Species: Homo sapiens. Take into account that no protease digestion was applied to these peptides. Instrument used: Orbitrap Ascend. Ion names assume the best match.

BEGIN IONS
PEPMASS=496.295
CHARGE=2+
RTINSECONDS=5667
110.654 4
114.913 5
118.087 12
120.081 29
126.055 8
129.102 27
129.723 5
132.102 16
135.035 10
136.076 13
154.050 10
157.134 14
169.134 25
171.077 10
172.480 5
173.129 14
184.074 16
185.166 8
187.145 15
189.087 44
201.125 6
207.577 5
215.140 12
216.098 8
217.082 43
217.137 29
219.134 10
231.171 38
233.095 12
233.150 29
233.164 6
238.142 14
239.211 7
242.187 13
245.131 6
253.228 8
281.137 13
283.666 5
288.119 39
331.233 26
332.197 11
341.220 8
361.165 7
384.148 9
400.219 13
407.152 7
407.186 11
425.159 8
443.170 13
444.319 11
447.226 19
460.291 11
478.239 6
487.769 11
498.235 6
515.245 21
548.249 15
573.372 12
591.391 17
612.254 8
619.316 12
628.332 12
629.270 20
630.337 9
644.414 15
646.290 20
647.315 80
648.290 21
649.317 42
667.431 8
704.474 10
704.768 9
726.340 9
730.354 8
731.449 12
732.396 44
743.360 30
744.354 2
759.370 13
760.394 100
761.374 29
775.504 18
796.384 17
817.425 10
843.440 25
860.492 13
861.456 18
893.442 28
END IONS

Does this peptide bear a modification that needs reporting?
No, none.

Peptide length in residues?
Length: 9 residues.

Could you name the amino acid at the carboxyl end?
It is leucine or isoleucine (L/I).

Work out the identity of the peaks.
132.102 [y1 +I], 331.233 [y3 +KA], 444.319 [y4 +L], 591.391 [y5 +F], 704.474 [y6 +L], 775.504 [y7 +A], 217.082 [b2 +SE], 288.119 [b3 +A], 860.492 [b8], 189.087 [a2], 120.081 [immonium F]

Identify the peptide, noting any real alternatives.
SEALFLKAI [secure, 99%]

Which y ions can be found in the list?
y1, y3, y4, y5, y6 and y7.